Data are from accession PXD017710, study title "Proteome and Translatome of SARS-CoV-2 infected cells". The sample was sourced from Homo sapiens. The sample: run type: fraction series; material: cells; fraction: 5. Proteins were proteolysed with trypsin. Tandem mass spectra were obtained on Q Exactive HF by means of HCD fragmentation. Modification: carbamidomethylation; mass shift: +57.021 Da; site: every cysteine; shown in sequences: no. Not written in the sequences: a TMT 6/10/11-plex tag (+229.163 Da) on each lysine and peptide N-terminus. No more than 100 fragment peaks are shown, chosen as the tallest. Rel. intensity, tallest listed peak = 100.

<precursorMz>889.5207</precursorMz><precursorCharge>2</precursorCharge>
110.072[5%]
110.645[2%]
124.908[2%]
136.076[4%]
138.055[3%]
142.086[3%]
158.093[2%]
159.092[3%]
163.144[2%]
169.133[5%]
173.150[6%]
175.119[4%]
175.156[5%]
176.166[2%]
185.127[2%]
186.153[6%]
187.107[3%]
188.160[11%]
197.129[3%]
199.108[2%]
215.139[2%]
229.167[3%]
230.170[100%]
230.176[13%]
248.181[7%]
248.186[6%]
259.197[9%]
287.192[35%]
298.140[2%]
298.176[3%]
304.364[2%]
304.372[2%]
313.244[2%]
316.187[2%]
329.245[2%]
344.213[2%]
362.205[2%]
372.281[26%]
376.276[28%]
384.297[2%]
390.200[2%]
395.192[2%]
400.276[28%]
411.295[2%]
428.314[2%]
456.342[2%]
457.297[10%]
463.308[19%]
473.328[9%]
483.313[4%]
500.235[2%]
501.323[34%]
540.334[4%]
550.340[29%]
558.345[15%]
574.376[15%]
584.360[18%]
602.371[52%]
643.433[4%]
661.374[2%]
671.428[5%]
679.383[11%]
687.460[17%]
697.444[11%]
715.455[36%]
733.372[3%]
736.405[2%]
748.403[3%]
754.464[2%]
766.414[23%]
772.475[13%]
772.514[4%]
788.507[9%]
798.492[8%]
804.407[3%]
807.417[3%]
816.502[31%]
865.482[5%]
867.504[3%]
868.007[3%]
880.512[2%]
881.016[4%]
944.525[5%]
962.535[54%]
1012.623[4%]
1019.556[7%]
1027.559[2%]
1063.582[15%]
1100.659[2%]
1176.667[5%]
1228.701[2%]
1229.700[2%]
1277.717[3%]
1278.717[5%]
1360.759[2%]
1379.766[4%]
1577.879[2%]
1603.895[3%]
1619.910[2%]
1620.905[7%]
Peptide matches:
#1 GLTTLTPVSESSK, probability 99%
Elemental formula: C72[13C]8H138N16[15N]2O26 | Monoisotopic mass: 1777.0239 Da | Precursor mass error: +1.7 ppm | Explained intensity: 75% | Neutral mass: 1777.027 Da | Order taken from the database: none
Fragment assignments: y1 +K at 376.276, y2 +S at 463.308, y3 +S at 550.340, y4 +E at 679.383, y5 +S at 766.414, y6 +V at 865.482, y7 +P at 962.535, y8 +T at 1063.582, y9 +L at 1176.667, y10 +T at 1277.717, b1 +G at 287.192, b2 +L at 400.276, b3 +T at 501.323, b4 +T at 602.371, b5 +L at 715.455, b6 +T at 816.502, b8 +PV at 1012.623, b10 +SE at 1228.701, y4-H2O at 661.374, y5-H2O at 748.403, y7-H2O at 944.525, y11-H2O at 1360.759, b3-H2O at 483.313, b4-H2O at 584.360, b5-H2O at 697.444, b6-H2O at 798.492, a1 at 259.197, a2 at 372.281, a3 at 473.328, a4 at 574.376, a5 at 687.460, a6 at 788.507, p-H2O 2+ at 880.512, int(PV-CO) at 169.133, int(VS) at 187.107, int(PV) at 197.129, int(TP) at 199.108, int(LT) at 215.139, int(TPV) at 298.176, int(LTT) at 316.187, int(PVSES) at 500.235, whole tag at 230.170, p-H2O 2+ M+1 at 881.016, b10 M+1 at 1229.700